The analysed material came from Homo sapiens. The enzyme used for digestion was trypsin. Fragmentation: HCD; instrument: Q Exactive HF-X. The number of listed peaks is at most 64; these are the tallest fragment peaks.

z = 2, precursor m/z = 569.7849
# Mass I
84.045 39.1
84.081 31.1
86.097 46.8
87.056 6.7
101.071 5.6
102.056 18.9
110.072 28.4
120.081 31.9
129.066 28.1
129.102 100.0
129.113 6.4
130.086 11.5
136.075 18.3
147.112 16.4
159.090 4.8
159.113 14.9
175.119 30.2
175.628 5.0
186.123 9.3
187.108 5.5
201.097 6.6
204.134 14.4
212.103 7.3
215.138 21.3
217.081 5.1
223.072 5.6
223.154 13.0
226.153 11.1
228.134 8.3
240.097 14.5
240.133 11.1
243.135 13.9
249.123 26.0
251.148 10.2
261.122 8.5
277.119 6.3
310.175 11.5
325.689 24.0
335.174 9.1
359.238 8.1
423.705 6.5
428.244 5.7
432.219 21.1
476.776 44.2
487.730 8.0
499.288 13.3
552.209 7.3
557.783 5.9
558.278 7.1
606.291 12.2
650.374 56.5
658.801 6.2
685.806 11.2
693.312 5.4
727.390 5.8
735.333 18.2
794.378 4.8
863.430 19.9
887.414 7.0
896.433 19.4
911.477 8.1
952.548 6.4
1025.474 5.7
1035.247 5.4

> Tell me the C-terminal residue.
The residue is lysine (K).

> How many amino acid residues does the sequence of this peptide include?
It contains 9 residues.

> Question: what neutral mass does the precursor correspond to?
1137.555 Da [(m/z − 1.00728) × 2].

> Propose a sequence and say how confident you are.
IESEEFKEK (confidence 0.98)

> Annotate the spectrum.
84.045 imm. E-H2O, 84.081 imm. K-NH3, 86.097 imm. L/I, 102.056 imm. E, 120.081 imm. F, 129.102 y1-H2O, 130.086 y1-NH3, 147.112 y1, 215.138 a2, 243.135 b2, 423.705 b7-NH3 2+, 432.219 b7 2+, 487.730 b8-H2O 2+, 735.333 b6, 863.430 b7, 896.433 y7, 1025.474 y8

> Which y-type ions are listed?
y1, y7 and y8.

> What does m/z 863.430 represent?
For m/z 863.430, the assignment is b7: the first 7 residues (IESEEFK), charge 1+.

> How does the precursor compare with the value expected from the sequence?
Calculation gives m/z 569.7850, hence an error of -0.1 ppm.